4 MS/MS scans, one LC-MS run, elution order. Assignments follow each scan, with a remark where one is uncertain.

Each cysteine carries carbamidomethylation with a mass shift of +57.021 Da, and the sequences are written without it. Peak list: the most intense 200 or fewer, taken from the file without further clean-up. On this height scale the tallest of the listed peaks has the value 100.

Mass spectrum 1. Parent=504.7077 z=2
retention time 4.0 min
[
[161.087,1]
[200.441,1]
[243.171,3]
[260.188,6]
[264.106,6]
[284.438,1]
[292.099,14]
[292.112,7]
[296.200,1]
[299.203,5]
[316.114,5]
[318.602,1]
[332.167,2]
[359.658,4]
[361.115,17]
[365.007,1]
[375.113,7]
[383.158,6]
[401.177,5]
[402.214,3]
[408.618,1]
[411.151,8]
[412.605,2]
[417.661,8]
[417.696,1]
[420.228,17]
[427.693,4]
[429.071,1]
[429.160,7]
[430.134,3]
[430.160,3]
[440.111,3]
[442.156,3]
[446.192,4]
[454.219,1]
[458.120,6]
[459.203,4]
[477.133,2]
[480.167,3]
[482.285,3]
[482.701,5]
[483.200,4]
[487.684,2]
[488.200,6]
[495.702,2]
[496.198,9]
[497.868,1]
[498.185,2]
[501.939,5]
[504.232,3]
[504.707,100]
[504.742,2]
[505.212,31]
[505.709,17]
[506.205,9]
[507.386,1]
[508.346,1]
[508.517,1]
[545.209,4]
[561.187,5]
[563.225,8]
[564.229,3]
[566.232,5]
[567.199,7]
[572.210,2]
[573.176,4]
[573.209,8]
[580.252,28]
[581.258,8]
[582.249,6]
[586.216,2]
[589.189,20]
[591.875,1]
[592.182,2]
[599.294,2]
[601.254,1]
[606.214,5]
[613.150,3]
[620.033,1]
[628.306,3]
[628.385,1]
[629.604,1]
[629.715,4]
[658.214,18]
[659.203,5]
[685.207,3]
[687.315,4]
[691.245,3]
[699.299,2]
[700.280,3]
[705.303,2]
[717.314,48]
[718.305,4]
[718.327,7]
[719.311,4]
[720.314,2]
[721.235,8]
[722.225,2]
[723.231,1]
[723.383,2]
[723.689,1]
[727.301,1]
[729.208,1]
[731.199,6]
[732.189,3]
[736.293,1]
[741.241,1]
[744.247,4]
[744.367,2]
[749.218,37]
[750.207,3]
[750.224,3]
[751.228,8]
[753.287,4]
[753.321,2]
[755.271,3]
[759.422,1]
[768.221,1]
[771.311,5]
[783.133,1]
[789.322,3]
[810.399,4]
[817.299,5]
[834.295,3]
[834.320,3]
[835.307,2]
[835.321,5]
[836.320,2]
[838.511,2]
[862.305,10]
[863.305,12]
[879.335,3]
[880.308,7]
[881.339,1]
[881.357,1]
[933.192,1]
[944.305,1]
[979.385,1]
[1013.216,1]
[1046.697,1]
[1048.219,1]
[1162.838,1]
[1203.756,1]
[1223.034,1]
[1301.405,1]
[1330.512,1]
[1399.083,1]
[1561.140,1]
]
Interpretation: D[Dehydrated]GHHCCLK [probable, 85%]; alternatively another sequence or form [unlikely, 15%]
Bonds covered: 6 of 7
Order not shown by the fragments: D1-G2
Marked peaks:
  243.171 y2-NH3
  264.106 a3
  292.099 b3
  375.113 b6++
  402.214 y3-H2O
  411.151 b4-H2O
  420.228 y3
  427.693 y6++
  429.160 b4
  430.160 b4 iso1
  495.702 precursor-H2O++
  496.198 precursor-NH3++
  504.707 precursor++
  505.212 precursor++ iso1
  505.709 precursor++ iso2
  506.205 precursor++ iso3
  563.225 y4-NH3
  564.229 y4-NH3 iso1
  580.252 y4
  581.258 y4 iso1
  589.189 b5
  700.280 y5-NH3
  717.314 y5
  731.199 b6-H2O
  749.218 b6
  750.224 b6 iso1
  862.305 b7

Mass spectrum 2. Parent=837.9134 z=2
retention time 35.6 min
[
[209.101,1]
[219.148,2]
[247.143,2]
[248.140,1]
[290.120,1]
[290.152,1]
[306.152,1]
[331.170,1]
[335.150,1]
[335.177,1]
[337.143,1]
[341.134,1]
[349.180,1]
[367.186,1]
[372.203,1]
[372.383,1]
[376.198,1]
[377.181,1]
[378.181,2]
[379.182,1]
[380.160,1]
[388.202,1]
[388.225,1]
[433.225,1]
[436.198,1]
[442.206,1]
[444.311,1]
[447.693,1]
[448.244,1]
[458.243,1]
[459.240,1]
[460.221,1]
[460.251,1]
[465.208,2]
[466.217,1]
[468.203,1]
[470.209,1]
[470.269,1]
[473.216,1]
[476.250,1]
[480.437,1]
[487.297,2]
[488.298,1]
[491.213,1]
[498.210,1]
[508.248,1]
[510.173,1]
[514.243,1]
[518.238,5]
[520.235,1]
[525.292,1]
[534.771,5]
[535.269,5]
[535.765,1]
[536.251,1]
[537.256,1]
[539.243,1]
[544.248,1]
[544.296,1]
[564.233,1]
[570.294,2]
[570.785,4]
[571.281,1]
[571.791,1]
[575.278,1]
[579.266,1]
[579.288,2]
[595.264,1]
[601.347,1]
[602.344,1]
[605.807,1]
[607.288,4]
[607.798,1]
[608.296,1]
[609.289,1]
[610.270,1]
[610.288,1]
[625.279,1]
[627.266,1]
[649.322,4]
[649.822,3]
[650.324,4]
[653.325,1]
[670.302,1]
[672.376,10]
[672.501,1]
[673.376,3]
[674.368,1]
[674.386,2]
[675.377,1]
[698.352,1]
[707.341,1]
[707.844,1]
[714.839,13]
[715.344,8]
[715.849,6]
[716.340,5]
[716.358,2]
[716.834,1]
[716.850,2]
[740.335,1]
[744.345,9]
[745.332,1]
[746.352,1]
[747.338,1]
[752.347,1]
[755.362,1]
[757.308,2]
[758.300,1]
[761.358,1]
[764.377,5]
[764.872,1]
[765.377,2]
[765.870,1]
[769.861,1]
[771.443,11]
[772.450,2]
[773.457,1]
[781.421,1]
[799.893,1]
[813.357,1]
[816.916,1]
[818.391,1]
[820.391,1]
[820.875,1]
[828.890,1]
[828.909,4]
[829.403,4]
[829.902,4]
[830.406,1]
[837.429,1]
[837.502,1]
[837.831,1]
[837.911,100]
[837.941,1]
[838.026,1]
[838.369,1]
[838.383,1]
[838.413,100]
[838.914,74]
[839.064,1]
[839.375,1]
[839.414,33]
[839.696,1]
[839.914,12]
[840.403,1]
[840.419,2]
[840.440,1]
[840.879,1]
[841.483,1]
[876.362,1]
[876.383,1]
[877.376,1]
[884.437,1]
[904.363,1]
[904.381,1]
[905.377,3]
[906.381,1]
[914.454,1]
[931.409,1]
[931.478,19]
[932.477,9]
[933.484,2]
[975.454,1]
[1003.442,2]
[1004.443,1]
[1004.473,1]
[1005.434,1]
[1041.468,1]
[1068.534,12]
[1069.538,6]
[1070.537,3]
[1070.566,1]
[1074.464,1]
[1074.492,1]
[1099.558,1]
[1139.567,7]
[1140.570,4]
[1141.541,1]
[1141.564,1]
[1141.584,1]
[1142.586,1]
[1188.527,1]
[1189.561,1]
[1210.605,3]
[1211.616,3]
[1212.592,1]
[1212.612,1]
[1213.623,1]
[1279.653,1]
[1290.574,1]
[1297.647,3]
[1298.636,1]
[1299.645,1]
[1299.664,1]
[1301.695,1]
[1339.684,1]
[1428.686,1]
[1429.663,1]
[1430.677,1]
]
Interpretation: FVMSAAHCVANVNVR [confident, 99%]
Bonds covered: 12 of 14
Order not shown by the fragments: N13-R15
Marked peaks:
  209.101 internal AH
  219.148 a2
  247.143 b2
  378.181 b3
  379.182 b3 iso1
  388.225 y3
  465.208 b4
  468.203 internal AHCV
  470.269 y4-NH3
  487.297 y4
  488.298 y4 iso1
  518.238 b5-H2O
  534.771 y9++
  535.269 y9++ iso1
  536.251 b5
  537.256 b5 iso1
  570.294 y10++
  601.347 y5
  605.807 y11++
  607.288 b6
  608.296 b6 iso1
  649.322 y12++
  649.822 y12++ iso1
  650.324 y12++ iso2
  672.376 y6
  673.376 y6 iso1
  674.386 y6 iso2
  714.839 y13++
  715.344 y13++ iso1
  715.849 y13++ iso2
  744.345 b7
  755.362 y14-H2O++
  764.377 y14++
  764.872 y14++ iso1
  765.377 y14++ iso2
  771.443 y7
  772.450 y7 iso1
  773.457 y7 iso2
  828.909 precursor-H2O++
  829.403 precursor-NH3++
  829.902 precursor-NH3++ iso1
  830.406 precursor-NH3++ iso2
  837.911 precursor++
  876.383 a8
  904.381 b8
  914.454 y8-NH3
  931.478 y8
  932.477 y8 iso1
  933.484 y8 iso2
  975.454 a9
  1003.442 b9
  1004.443 b9 iso1
  1068.534 y9
  1069.538 y9 iso1
  1070.537 y9 iso2
  1074.492 b10
  1139.567 y10
  1140.570 y10 iso1
  1141.564 y10 iso2
  1188.527 b11
  1210.605 y11
  1211.616 y11 iso1
  1212.612 y11 iso2
  1213.623 y11 iso3
  1297.647 y12
  1428.686 y13

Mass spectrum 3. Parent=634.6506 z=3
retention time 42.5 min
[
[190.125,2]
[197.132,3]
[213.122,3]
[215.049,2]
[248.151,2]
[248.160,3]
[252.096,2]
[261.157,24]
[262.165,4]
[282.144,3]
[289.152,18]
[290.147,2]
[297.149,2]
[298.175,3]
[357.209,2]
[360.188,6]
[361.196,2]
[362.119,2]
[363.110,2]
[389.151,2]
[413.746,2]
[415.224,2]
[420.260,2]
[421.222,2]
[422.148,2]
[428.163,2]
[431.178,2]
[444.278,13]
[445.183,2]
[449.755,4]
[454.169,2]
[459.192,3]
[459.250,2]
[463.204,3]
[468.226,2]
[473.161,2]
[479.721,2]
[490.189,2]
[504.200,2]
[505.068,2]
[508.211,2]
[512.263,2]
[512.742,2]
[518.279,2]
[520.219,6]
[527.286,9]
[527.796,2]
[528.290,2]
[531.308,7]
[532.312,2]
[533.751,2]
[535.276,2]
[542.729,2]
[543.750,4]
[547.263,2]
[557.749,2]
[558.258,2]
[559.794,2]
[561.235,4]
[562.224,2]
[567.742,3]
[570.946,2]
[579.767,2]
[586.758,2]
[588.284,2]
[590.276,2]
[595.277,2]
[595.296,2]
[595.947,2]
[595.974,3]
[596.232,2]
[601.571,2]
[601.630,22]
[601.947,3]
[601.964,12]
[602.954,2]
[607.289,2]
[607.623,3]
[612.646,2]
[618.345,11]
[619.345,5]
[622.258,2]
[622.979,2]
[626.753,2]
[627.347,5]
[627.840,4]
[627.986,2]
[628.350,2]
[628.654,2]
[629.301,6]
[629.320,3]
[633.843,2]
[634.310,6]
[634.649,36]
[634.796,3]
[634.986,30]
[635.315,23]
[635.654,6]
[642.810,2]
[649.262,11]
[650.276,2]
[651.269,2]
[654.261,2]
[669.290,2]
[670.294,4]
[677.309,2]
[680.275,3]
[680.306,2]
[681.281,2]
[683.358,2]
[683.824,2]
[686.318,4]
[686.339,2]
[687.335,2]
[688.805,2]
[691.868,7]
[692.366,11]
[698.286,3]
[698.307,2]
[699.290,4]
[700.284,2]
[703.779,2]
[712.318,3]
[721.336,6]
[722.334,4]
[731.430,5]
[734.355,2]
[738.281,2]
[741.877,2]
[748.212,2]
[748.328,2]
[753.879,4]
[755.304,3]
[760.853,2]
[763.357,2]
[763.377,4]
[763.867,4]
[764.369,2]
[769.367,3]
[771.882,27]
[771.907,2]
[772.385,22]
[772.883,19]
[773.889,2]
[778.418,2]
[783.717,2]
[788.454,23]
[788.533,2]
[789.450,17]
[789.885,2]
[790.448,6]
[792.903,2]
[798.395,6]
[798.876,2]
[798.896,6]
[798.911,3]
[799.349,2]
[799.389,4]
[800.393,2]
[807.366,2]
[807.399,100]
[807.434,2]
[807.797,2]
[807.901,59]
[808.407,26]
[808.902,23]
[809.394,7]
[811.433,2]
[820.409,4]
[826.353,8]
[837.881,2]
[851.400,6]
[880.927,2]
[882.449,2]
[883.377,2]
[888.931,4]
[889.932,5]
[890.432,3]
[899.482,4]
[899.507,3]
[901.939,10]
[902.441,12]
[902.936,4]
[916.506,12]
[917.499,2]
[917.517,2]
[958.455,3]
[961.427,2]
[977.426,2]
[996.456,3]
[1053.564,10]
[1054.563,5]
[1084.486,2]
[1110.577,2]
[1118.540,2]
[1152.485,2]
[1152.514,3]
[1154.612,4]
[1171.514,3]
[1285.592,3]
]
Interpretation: [Delta:H(2)C(2)]-VYACEVTHQGLSSPVTK [likely, 75%]; alternatively another sequence or form [unlikely, 25%]
Marked peaks:
  248.160 y2
  261.157 a2
  289.152 b2
  298.175 internal PVT
  357.209 y7-H2O++
  360.188 b3
  444.278 y4
  449.755 y9-H2O++
  518.279 y10-H2O++
  520.219 b4
  527.286 y10++
  531.308 y5
  532.312 y5 iso1
  557.749 b9++
  618.345 y6
  619.345 y6 iso1
  627.347 y12++
  628.654 precursor-H2O+++
  634.649 precursor+++
  634.986 precursor+++ iso1
  635.315 precursor+++ iso2
  635.654 precursor+++ iso3
  642.810 b11++
  649.262 b5
  677.309 b12-H2O++
  683.358 y13-NH3++
  686.318 b12++
  691.868 y13++
  692.366 y13++ iso1
  731.430 y7
  748.328 b6
  763.377 y14-NH3++
  769.367 b14-H2O++
  771.882 y14++
  772.385 y14++ iso1
  772.883 y14++ iso2
  788.454 y8
  798.395 y15-H2O++
  798.896 y15-NH3++
  807.399 y15++
  807.901 y15++ iso1
  808.407 y15++ iso2
  808.902 y15++ iso3
  888.931 y16++
  899.482 y9-NH3
  916.506 y9
  917.517 y9 iso1
  1053.564 y10
  1054.563 y10 iso1
  1154.612 y11
  1171.514 b10

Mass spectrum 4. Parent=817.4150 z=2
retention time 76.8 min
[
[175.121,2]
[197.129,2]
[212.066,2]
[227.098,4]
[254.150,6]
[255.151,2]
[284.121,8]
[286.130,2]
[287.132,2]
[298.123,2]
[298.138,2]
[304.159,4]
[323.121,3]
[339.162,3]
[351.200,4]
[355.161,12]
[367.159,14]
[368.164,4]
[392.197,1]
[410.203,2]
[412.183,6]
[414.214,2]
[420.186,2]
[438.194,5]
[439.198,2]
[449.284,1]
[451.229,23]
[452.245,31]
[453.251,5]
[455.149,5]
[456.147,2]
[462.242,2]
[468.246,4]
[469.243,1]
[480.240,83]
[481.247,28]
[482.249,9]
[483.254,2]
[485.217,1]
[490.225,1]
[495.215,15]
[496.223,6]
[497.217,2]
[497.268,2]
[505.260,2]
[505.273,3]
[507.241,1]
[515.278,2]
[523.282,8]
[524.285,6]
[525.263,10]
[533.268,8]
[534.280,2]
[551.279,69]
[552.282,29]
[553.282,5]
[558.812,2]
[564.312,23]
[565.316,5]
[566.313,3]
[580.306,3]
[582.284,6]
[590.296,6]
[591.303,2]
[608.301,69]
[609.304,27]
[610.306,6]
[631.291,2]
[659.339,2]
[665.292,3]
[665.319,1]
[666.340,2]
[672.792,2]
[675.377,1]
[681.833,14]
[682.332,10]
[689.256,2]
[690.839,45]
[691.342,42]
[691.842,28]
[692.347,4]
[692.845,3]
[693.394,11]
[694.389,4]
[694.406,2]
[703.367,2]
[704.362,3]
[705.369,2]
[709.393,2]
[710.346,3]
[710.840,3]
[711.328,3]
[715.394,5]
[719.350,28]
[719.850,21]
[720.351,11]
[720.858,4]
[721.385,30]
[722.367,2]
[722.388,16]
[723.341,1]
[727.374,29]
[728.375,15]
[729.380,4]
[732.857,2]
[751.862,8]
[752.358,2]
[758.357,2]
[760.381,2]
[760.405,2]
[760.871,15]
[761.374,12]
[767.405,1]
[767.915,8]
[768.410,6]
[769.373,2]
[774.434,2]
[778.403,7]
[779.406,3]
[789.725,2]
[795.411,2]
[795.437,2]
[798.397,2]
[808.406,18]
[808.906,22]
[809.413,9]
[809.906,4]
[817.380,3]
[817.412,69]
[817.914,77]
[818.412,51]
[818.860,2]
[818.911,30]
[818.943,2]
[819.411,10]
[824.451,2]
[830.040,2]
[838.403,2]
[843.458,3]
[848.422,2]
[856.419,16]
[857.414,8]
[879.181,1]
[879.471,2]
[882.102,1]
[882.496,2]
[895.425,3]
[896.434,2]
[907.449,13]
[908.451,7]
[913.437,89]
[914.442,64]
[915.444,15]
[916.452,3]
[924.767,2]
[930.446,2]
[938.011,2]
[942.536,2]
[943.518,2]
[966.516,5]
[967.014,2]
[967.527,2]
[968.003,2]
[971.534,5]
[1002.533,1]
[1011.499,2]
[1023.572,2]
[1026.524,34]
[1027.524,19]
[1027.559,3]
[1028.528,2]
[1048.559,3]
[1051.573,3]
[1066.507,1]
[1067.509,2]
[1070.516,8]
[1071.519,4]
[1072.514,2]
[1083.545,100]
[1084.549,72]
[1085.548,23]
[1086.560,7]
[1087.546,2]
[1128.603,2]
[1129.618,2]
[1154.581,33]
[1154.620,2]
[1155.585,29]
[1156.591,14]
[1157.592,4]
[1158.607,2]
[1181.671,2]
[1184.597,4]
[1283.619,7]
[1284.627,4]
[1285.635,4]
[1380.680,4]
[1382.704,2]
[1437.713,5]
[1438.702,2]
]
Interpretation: [Delta:H(2)C(2)]-LGGPEAGLGEYLFER [probable, 90%]
Bonds covered: 13 of 14
Order not shown by the fragments: L1-G2
Marked peaks:
  175.121 y1
  197.129 b2
  254.150 b3
  255.151 b3 iso1
  284.121 internal GPE
  287.132 y2-NH3
  298.138 internal PEA
  304.159 y2
  351.200 b4
  355.161 internal GPEA
  451.229 y3
  452.245 a5
  453.251 a5 iso1
  468.246 internal PEAGL
  480.240 b5
  481.247 b5 iso1
  482.249 b5 iso2
  483.254 b5 iso3
  523.282 a6
  525.263 internal PEAGLG
  533.268 b6-H2O
  551.279 b6
  552.282 b6 iso1
  553.282 b6 iso2
  564.312 y4
  565.316 y4 iso1
  580.306 a7
  590.296 b7-H2O
  591.303 b7-H2O iso1
  608.301 b7
  609.304 b7 iso1
  610.306 b7 iso2
  681.833 y12-H2O++
  682.332 y12-H2O++ iso1
  690.839 y12++
  691.342 y12++ iso1
  691.842 y12++ iso2
  692.347 y12++ iso3
  693.394 a8
  703.367 b8-H2O
  710.346 y5-NH3
  719.350 y13++
  719.850 y13++ iso1
  720.351 y13++ iso2
  720.858 y13++ iso3
  721.385 b8
  722.388 b8 iso1
  727.374 y5
  728.375 y5 iso1
  729.380 y5 iso2
  760.405 b9-H2O
  778.403 b9
  779.406 b9 iso1
  808.406 precursor-H2O++
  808.906 precursor-NH3++
  809.413 precursor-NH3++ iso1
  817.412 precursor++
  817.914 precursor++ iso1
  818.412 precursor++ iso2
  818.911 precursor++ iso3
  838.403 y6-H2O
  856.419 y6
  857.414 y6 iso1
  895.425 y7-H2O
  896.434 y7-H2O iso1
  907.449 b10
  908.451 b10 iso1
  913.437 y7
  914.442 y7 iso1
  915.444 y7 iso2
  916.452 y7 iso3
  1026.524 y8
  1027.524 y8 iso1
  1028.528 y8 iso2
  1066.507 y9-NH3
  1067.509 y9-NH3 iso1
  1070.516 b11
  1071.519 b11 iso1
  1072.514 b11 iso2
  1083.545 y9
  1084.549 y9 iso1
  1085.548 y9 iso2
  1086.560 y9 iso3
  1154.581 y10
  1155.585 y10 iso1
  1156.591 y10 iso2
  1157.592 y10 iso3
  1283.619 y11
  1284.627 y11 iso1
  1285.635 y11 iso2
  1380.680 y12
  1437.713 y13

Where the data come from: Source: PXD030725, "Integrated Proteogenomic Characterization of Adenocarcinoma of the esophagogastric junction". The origin of the sample is Homo sapiens. Proteomic and phosphoproteomic profiling of esophagogastric junction adenocarcinoma tumors and paired normal adjacent tissues from patients. The design supports tumor versus normal adjacent tissue comparisons and comparison of proteomic subtypes among tumors. Sample conditions: material: esophagogastric junction tissue. Digestion protease: trypsin. Data acquired on autoflex.